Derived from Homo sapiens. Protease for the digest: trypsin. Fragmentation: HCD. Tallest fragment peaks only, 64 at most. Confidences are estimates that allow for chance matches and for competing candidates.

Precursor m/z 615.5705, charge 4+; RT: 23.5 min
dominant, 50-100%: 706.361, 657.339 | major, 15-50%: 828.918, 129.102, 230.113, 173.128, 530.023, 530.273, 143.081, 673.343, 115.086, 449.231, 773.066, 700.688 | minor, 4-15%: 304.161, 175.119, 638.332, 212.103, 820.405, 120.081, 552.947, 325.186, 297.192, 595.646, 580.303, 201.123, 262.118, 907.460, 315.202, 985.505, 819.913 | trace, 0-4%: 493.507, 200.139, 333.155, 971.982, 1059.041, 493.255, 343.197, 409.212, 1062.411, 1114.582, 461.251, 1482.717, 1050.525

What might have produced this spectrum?
AASIFGGAKPVDTAAREREVEER
Confidence: 99%
Lower-ranked matches: none found

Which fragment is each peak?
706.361  y19 3+
657.339  y18 3+
828.918  y14 2+
230.113  b3
173.128  int SI-CO
143.081  b2
673.343  y11 2+
115.086  a2
449.231  y11 3+
773.066  y21 3+
304.161  y2
175.119  y1
638.332  y17 3+
212.103  b3-H2O
820.405  y14-NH3 2+
120.081  F immonium
552.947  y14 3+
325.186  b4-H2O
297.192  int AKP
595.646  y15 3+
201.123  int SI
262.118  int FGG
315.202  a4
985.505  y18 2+
819.913  y14-H2O 2+
200.139  int AK
333.155  int FGGA
1059.041  y19 2+
343.197  b4
409.212  y6 2+
1114.582  b12
1050.525  y19-NH3 2+

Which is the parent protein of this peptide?
Eukaryotic translation initiation factor 4B (EIF4B, P23588), residues 357 to 379.

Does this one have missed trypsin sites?
Missed after R16 and R18; count 2.

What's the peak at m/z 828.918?
m/z 828.918, ion y14 2+, the last 14 residues (PVDTAAREREVEER), charge 2+.